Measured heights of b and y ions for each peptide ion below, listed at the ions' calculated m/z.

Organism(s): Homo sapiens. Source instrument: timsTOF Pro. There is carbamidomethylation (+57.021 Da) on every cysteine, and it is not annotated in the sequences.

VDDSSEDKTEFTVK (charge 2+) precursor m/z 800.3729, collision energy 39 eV
246.181 100 y2
330.130 51 b3
347.229 60 y3
417.162 45 b4
494.297 78 y4
504.194 64 b5
623.340 67 y5
724.388 89 y6
748.263 45 b7
852.483 27 y7
876.358 28 b8
967.509 44 y8
977.406 25 b9
1096.552 53 y9
1106.448 36 b10
1183.584 43 y10
1253.517 17 b11
1270.616 39 y11
1354.564 58 b12
1385.643 46 y12
1453.633 37 b13

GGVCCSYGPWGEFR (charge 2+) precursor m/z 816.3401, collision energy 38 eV
508.251 57 y4
534.180 53 b5
784.275 48 b7
791.383 51 y6
848.405 100 y7
938.349 74 b9
1098.500 42 y9
1258.531 41 y10

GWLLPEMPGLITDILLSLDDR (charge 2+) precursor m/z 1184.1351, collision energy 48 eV
357.192 91 b3
470.276 80 b4
605.289 100 y5
696.372 84 b6
827.412 57 b7
831.457 59 y7
944.541 46 y8
1059.568 55 y9
1160.616 47 y10
1443.805 69 y13
1540.858 91 y14

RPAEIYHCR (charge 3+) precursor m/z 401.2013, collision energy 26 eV
335.150 88 y2
454.241 88 b4
472.209 100 y3
567.325 37 b5
635.272 60 y4
730.388 46 b6
748.356 76 y5
877.398 41 y6
948.436 37 y7

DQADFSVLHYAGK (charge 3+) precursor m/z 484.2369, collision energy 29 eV
244.093 33 b2
394.227 100 y7++
437.743 43 y8++
438.235 69 y4
568.790 38 y10++
575.294 76 y5
604.309 55 y11++
688.378 57 y6
787.446 16 y7
874.478 45 y8
1021.547 5 y9

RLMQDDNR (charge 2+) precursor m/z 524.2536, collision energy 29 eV
289.162 51 y2
404.189 66 y3
529.292 87 b4
644.318 33 b5
647.274 100 y5
759.345 26 b6
778.315 48 y6
873.388 43 b7
891.399 39 y7

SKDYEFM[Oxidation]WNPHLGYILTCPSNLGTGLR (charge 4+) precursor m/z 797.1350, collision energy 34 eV
457.756 62 y9++
503.294 70 y5
616.378 43 y6
623.267 68 b5
730.421 39 y7
770.336 37 b6
817.453 23 y8
892.891 72 b14++
914.505 93 y9
949.433 47 b15++
1005.975 100 b16++
1056.498 66 b17++
1074.536 41 y10
1136.514 33 b18++
1175.584 42 y11
1217.493 21 b9
1228.556 75 b20++

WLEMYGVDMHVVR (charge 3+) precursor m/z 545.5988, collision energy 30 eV
373.256 66 y3
456.740 63 y8++
510.315 72 y4
538.271 100 y9++
641.355 93 y5
756.382 36 y6
912.472 25 y8
1075.535 53 y9
1206.576 41 y10

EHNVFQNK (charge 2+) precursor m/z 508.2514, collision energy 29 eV
267.109 64 b2
381.152 81 b3
389.214 44 y3
480.220 69 b4
536.283 45 y4
627.289 47 b5
635.351 29 y5
749.394 100 y6
755.347 21 b6
886.453 28 y7

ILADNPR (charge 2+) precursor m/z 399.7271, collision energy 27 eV
272.172 11 y2
386.215 41 y3
501.242 38 y4
572.279 100 y5
685.363 73 y6

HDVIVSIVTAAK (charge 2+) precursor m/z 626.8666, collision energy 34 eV
352.162 91 b3
390.235 63 y4
465.246 99 b4
489.303 100 y5
564.314 34 b5
651.346 58 b6
788.488 93 y8
863.499 78 b8
901.572 47 y9
1000.640 45 y10